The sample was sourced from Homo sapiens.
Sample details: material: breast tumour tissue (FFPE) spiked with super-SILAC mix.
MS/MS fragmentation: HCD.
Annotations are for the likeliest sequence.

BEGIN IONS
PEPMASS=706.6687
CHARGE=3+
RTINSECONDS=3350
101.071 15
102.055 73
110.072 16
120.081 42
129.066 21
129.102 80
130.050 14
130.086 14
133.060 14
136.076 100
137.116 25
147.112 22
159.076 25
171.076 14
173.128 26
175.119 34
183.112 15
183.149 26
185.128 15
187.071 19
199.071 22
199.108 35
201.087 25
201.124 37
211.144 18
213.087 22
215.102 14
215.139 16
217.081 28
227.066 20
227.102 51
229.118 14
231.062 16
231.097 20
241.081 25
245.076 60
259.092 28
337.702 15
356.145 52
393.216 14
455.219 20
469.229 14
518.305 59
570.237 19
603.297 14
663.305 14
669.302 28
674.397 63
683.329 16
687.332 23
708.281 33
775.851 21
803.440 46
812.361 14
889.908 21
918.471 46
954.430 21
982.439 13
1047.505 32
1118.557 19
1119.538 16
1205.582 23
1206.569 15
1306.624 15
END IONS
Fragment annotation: [(147.112, "y1 +K"), (518.305, "y4 +SQR"), (674.397, "y6 +GV"), (337.702, "y6(2+)"), (803.440, "y7 +E"), (918.471, "y8 +D"), (1047.505, "y9 +E"), (1118.557, "y10 +A"), (1205.582, "y11 +S"), (603.297, "y11(2+)"), (1306.624, "y12 +T"), (775.851, "y14(2+) +DE"), (889.908, "y16(2+) +EV"), (954.430, "y17(2+) +E"), (211.144, "b2 +LP"), (469.229, "b4 +EE"), (683.329, "b6 +VD"), (812.361, "b7 +E"), (129.102, "y1-18"), (130.086, "y1-17"), (393.216, "y7-18(2+)"), (982.439, "b9-18"), (183.149, "a2"), (356.145, "internal PEE"), (101.071, "imm. Q"), (102.055, "imm. E")]
Peptide call: LPEEVDETSAEDEGVSQRK [0.99]
Modifications: none
Monoisotopic mass: 2116.9760 Da
Mass error: +3.9 ppm
Protein's organism: Homo sapiens
Residues whose order the peaks leave open: L1-P2, G14-V15, S16-R18